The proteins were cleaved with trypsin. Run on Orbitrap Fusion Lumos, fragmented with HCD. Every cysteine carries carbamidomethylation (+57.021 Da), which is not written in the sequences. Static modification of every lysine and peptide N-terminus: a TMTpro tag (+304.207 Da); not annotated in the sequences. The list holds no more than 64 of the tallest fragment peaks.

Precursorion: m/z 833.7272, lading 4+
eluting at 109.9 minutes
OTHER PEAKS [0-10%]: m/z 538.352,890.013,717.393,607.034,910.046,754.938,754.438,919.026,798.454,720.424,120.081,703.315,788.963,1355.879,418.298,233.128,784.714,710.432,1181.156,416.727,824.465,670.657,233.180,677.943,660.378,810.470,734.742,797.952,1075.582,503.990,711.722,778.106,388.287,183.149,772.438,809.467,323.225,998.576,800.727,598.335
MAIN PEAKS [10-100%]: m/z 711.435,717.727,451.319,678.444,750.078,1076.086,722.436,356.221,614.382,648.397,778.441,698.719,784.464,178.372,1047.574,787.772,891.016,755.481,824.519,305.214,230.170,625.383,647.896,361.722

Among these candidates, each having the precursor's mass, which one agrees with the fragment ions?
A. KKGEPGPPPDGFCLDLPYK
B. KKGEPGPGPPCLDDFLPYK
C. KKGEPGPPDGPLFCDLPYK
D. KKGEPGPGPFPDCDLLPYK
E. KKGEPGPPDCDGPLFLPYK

Answer: E
Matched b and y ions: 10 for A, 11 for B, 12 for C, 9 for D and 19 for E.

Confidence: 99%
Assigned peaks: imm. F (120.081); intact tag (305.214); y3++ (356.221); y1 (451.319); b6+++ (503.990); b9+++ (607.034); y2 (614.382); b10+++ (660.378); b4++ (678.444); b11+++ (698.719); y3 (711.435); b12+++ (717.727); b13+++ (750.078); b6++ (755.481); b14+++ (787.772); y4 (824.519); b9++ (910.046); b11++ (1047.574); b12++ (1076.086); b14++ (1181.156); b4 (1355.879)